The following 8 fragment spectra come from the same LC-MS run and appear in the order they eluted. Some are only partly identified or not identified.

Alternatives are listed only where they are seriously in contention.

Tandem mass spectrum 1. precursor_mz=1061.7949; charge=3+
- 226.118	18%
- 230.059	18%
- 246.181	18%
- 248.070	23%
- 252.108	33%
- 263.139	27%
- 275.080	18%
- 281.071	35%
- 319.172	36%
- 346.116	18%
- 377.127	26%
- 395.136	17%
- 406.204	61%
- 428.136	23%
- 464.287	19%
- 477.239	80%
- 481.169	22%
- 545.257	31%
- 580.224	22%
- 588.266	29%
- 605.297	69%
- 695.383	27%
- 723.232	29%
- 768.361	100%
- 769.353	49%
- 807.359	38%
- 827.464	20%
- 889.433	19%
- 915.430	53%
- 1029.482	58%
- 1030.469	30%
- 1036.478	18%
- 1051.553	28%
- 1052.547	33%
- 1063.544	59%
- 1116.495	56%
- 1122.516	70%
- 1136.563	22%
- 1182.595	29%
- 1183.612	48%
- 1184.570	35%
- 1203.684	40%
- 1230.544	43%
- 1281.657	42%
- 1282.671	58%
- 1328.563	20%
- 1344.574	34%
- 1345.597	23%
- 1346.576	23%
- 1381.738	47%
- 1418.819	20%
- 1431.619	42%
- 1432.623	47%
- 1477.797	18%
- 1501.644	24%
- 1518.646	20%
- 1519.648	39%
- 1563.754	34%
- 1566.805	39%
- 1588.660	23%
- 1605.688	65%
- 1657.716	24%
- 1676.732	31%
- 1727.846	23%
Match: YSNN[Deamidated]GAALTDLEEQASSSNNSNFYQASGSR
Match confidence: 0.70
Alternatives: YSN[Deamidated]NGAALTDLEEQASSSNNSNFYQASGSR - 0.15
Same sequence; the site is what is uncertain.
Matched peaks for the first candidate: 319.172 (y3); 406.204 (y4); 477.239 (y5); 588.266 (y6-NH3); 605.297 (y6); 768.361 (y7); 915.430 (y8); 1029.482 (y9); 1116.495 (y10); 1230.544 (y11); 1344.574 (y12); 1431.619 (y13); 1432.623 (y13 M+1); 1501.644 (y14-NH3); 1518.646 (y14); 1588.660 (y15-NH3); 1605.688 (y15); 1676.732 (y16)

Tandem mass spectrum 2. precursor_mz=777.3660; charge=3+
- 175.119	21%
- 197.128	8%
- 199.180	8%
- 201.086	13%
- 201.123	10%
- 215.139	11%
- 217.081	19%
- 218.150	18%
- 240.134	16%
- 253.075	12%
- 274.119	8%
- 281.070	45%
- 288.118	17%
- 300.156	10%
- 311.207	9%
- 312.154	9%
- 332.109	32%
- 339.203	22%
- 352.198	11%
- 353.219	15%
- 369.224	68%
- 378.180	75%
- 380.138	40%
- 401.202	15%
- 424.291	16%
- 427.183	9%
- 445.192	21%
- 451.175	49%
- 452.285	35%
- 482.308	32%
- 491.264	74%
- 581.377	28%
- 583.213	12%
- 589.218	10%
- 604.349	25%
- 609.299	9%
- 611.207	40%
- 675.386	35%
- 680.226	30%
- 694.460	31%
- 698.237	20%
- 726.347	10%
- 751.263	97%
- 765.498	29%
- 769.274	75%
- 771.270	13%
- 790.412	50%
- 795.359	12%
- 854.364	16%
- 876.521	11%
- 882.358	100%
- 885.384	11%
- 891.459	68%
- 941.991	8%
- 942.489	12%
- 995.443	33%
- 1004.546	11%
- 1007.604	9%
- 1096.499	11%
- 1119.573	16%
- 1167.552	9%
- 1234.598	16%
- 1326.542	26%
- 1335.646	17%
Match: C[Pyro-carbamidomethyl]HVAC[Carbamidomethyl]SALLTDDLTDAIIC[Carbamidomethyl]AK
Match confidence: 0.75
Matched peaks: 197.128 (internal LT-H2O); 201.123 (y2-NH3); 215.139 (internal LT); 217.081 (internal TD); 218.150 (y2); 253.075 (a2); 281.070 (b2); 288.118 (internal TDA); 300.156 (internal DAI); 332.109 (internal TDD); 378.180 (y3); 380.138 (b3); 401.202 (internal LTDA); 445.192 (internal LTDD); 451.175 (b4); 491.264 (y4); 583.213 (a5); 604.349 (y5); 611.207 (b5); 675.386 (y6); 680.226 (b6-H2O); 698.237 (b6); 751.263 (b7-H2O); 769.274 (b7); 790.412 (y7); 854.364 (a8); 882.358 (b8); 891.459 (y8); 995.443 (b9); 1004.546 (y9); 1096.499 (b10); 1119.573 (y10); 1234.598 (y11); 1326.542 (b12); 1335.646 (y12)

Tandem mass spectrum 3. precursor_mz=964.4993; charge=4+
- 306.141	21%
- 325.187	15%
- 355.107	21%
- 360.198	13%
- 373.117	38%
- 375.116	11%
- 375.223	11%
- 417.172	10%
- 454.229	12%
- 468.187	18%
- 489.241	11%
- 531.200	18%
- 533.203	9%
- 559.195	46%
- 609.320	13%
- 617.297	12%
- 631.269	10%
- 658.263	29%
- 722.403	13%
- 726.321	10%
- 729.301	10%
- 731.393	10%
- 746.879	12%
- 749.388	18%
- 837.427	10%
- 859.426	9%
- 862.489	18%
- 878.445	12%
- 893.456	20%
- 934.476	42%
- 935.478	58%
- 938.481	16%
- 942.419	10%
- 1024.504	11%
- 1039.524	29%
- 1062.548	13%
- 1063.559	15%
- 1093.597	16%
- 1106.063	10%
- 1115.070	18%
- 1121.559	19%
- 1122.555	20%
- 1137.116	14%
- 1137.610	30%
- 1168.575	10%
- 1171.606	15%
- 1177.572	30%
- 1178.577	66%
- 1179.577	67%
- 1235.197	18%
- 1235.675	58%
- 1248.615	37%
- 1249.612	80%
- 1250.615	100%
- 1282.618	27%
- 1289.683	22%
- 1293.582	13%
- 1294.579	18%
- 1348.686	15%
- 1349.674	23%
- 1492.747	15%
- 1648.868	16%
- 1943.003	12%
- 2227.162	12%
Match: AEAVLQHIAELNPYVHVTSSSIPLNETTDLSFLDK picked at isotope +3
Match confidence: 0.90
Modifications: none | Monoisotopic mass: 3850.9629 Da | Cleavages seen: 15 of 34
Matched peaks: 325.187 (internal LNP); 375.223 (y3); 454.229 (internal ELNP); 609.320 (y5); 722.403 (y6); 731.393 (b7-H2O); 746.879 (y13++); 749.388 (b7); 837.427 (y7); 862.489 (b8); 893.456 (b16++); 934.476 (b17-NH3++); 938.481 (y8); 1039.524 (y9); 1062.548 (b10); 1063.559 (b10 M+1); 1115.070 (b21-H2O++); 1168.575 (y10); 1171.606 (b22-H2O++); 1282.618 (y11); 1289.683 (b12); 1492.747 (y13); 1648.868 (b15)

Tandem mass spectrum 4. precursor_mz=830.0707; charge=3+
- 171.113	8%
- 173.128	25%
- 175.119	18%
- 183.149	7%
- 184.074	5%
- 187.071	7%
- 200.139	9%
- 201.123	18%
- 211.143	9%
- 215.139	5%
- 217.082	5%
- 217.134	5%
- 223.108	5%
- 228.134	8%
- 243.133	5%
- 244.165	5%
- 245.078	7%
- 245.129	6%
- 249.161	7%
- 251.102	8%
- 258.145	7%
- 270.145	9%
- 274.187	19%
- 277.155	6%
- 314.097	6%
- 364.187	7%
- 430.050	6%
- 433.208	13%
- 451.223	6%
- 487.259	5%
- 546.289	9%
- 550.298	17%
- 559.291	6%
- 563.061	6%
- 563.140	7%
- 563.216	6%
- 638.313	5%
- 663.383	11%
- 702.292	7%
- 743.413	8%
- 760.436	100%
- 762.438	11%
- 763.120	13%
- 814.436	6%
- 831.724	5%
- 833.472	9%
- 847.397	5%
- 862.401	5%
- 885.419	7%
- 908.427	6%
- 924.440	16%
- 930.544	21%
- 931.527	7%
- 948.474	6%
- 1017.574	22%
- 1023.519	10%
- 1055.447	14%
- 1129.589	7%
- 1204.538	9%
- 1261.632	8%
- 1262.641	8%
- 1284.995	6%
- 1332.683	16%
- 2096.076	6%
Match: SLSYLMDNMVADESVAPLFEVR picked at isotope +2
Match confidence: 0.99
Modifications: none | Monoisotopic mass: 2485.1869 Da | Cleavages seen: 12 of 21
Matched peaks: 171.113 (internal VA); 173.128 (a2); 175.119 (y1); 183.149 (internal PL-CO); 187.071 (internal AD); 201.123 (b2); 211.143 (internal PL); 217.082 (internal ES); 223.108 (internal SY-CO); 245.078 (internal DE); 249.161 (internal YL-CO); 251.102 (internal SY); 258.145 (internal SVA); 270.145 (b3-H2O); 274.187 (y2); 277.155 (internal YL); 364.187 (internal LSY); 433.208 (b4-H2O); 451.223 (b4); 546.289 (b5-H2O); 550.298 (y4); 663.383 (y5); 743.413 (y6-NH3); 760.436 (y6); 930.544 (y8); 1017.574 (y9); 1055.447 (b9); 1129.589 (y10-NH3); 1261.632 (y11); 1262.641 (y11 M+1); 1332.683 (y12)

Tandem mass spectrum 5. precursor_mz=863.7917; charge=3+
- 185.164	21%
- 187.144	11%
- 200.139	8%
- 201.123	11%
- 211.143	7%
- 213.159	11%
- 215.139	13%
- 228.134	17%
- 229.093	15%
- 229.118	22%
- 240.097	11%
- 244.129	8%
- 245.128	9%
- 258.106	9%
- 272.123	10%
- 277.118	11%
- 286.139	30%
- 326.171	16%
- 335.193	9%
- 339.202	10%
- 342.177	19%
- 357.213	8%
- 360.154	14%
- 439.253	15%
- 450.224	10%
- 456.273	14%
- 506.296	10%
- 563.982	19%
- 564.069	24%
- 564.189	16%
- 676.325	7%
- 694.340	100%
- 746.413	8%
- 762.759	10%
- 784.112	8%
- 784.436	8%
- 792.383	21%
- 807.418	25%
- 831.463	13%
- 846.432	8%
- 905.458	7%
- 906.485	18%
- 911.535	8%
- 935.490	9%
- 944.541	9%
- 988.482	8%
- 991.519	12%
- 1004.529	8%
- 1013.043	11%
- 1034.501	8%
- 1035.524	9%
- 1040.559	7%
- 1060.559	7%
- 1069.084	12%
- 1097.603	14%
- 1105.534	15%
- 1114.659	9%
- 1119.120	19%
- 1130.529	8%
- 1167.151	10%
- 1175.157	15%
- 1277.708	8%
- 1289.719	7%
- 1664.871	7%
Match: KYTIPIDLLGYEFEVIPFDTSK picked at isotope +1
Match confidence: 0.99
Modifications: none | Monoisotopic mass: 2587.3462 Da | Cleavages seen: 11 of 21
Matched peaks: 326.171 (internal PID); 335.193 (y3); 360.154 (internal PFD); 439.253 (internal IPID); 450.224 (y4); 506.296 (b4); 676.325 (y6-H2O); 694.340 (y6); 807.418 (y7); 831.463 (b7); 906.485 (y8); 944.541 (b8); 1035.524 (y9); 1097.603 (b10-NH3); 1114.659 (b10); 1277.708 (b11); 1664.871 (b14-H2O)

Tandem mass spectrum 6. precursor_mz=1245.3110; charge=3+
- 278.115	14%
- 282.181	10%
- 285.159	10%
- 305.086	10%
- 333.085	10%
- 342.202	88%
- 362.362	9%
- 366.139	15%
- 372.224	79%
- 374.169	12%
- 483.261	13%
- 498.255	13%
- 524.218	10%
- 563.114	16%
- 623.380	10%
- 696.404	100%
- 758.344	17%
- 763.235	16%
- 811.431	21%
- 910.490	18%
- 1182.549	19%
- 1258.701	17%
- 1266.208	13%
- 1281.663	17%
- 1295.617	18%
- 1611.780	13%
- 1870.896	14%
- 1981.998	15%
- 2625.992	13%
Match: VELLPALTDNYMYLLIDEDTKEAAVVDPVQPQK picked at isotope +3
Match confidence: 0.55
Matched peaks: 278.115 (internal NY); 282.181 (internal LPA); 342.202 (b3); 372.224 (y3); 483.261 (y4-NH3); 498.255 (internal PALTD); 623.380 (b6); 696.404 (y6); 811.431 (y7); 1981.998 (y18)

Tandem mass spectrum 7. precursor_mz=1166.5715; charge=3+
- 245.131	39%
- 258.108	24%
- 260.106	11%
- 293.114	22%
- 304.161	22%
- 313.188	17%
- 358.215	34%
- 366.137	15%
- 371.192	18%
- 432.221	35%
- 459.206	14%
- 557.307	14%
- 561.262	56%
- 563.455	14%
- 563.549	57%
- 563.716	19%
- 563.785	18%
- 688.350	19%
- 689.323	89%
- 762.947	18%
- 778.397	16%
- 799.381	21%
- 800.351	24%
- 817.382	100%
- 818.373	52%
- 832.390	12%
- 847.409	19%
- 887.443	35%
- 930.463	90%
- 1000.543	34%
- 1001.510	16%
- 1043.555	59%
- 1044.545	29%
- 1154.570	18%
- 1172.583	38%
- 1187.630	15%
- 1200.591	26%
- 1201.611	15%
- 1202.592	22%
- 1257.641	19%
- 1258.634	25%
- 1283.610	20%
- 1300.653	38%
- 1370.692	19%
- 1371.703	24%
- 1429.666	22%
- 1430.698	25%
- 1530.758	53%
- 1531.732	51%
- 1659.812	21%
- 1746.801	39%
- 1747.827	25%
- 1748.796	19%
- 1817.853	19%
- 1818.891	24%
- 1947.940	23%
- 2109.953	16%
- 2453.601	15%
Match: MIIAQM[Oxidation]QALQELYEASETEQELLQQEQER picked at isotope +2
Match confidence: 0.85
Modifications: oxidation on M6 | Monoisotopic mass: 3494.6545 Da | Cleavages seen: 19 of 28
Matched peaks: 245.131 (b2); 258.108 (internal QE); 293.114 (internal YE); 304.161 (y2); 313.188 (internal IAQ); 358.215 (b3); 371.192 (internal LQE); 432.221 (y3); 557.307 (b5); 561.262 (y4); 689.323 (y5); 799.381 (y6-H2O); 800.351 (y6-NH3); 817.382 (y6); 832.390 (b7); 930.463 (y7); 1043.555 (y8); 1154.570 (y9-H2O); 1172.583 (y9); 1283.610 (y10-NH3); 1300.653 (y10); 1429.666 (y11); 1530.758 (y12); 1659.812 (y13); 1746.801 (y14); 1817.853 (y15); 1818.891 (b16-H2O); 1947.940 (b17-H2O); 2109.953 (y17)

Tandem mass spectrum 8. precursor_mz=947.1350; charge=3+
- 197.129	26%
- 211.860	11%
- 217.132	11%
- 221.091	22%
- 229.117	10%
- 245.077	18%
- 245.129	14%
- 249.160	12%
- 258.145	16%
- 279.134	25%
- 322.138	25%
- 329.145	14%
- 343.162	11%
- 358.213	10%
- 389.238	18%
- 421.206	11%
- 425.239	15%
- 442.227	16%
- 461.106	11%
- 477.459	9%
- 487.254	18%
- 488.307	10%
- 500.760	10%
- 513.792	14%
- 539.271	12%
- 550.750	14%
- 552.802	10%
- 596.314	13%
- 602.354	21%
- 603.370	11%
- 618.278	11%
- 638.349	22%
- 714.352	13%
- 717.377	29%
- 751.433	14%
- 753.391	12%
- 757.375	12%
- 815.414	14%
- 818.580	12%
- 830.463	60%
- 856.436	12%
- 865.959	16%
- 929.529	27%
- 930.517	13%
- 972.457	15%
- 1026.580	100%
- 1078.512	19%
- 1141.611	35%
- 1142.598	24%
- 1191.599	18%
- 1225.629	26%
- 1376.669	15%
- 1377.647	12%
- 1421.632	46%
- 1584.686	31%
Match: YGTPFLFHDVDEYIDPVIDNVLEK picked at isotope +1
Match confidence: 0.99
Modifications: none | Monoisotopic mass: 2837.3800 Da | Cleavages seen: 12 of 23
Matched peaks: 197.129 (internal PV); 217.132 (internal PF-CO); 221.091 (b2); 229.117 (internal ID); 245.077 (internal DE); 245.129 (internal PF); 258.145 (y2-H2O); 322.138 (b3); 329.145 (internal DNV); 343.162 (internal IDN); 358.213 (internal PFL); 389.238 (y3); 425.239 (internal IDPV); 442.227 (internal VIDN); 488.307 (y4); 513.792 (y9++); 602.354 (y5); 638.349 (internal PVIDNV); 717.377 (y6); 830.463 (y7); 929.529 (y8); 1026.580 (y9); 1141.611 (y10); 1421.632 (b12); 1584.686 (b13)

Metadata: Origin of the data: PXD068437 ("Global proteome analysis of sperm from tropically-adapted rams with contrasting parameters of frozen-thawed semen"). Source species: Ovis aries. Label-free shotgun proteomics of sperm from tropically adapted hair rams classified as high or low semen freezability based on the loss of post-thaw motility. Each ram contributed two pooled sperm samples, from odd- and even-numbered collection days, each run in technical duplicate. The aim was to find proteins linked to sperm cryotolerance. Enzyme: trypsin. Spectrometer: Q Exactive Plus.